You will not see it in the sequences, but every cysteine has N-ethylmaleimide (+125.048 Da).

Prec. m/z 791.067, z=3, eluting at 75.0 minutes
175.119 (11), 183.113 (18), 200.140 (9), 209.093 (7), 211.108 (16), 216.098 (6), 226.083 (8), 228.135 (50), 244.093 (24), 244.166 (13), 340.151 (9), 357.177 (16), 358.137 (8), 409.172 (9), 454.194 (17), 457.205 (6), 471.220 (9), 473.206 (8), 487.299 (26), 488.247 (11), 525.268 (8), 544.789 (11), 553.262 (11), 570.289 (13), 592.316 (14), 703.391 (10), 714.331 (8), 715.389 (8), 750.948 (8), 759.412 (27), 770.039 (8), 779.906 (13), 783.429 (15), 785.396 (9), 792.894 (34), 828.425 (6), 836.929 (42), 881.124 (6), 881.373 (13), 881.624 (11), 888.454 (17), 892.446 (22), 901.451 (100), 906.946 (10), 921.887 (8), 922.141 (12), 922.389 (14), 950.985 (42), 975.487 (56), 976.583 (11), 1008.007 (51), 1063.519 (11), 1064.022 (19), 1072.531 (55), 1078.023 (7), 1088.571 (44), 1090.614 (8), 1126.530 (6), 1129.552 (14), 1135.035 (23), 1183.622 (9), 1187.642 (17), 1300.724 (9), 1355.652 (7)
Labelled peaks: 901.45 y16(2+) | 975.49 y9 | 1072.53 y19(2+) | 1008.01 y18(2+) | 228.14 b2 | 1088.57 y10 | 950.99 y17(2+) | 836.93 y15(2+) | 759.41 y7 | 487.30 y4 | 244.09 int NE | 892.45 y16-H2O(2+) | 1064.02 y19-NH3(2+) | 1187.64 y11 | 888.45 y8 | 454.19 b4-NH3 | 357.18 b3 | 211.11 b2-NH3 | 1129.55 y20(2+) | 779.91 y14(2+) | 570.29 b5 | 175.12 y1 | 553.26 b5-NH3 | 1063.52 y19-H2O(2+) | 544.79 y10(2+) | 488.25 y9(2+) | 200.14 a2 | 340.15 b3-NH3 | 785.40 p-NH3(3+) | 471.22 b4 | 1300.72 y12 | 358.14 int NEN | 226.08 int NE-H2O | 715.39 y13(2+) | 457.21 int NENV | 216.10 int SQ
Best match: LNENVENEELVISEGSQPSKR - 99%
Elemental formula: C98H163N29O39
Theoretical neutral mass: 2370.1663 Da
Intensity explained: 72%
Backbone bonds with an ion: 16 of 20
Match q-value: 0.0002
Measured neutral mass: 2370.179 Da
Order not fixed by the main ion series: G15-Q17, P18-K20

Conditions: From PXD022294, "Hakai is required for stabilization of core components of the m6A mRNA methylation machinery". The origin of the sample is Drosophila melanogaster. Experimental condition: strain: S2R+; material: cells; silac mix: Hakai knockdown (heavy) vs lacZ control knockdown (light), forward. The sample was digested using trypsin. These are HCD spectra acquired on Q Exactive Plus.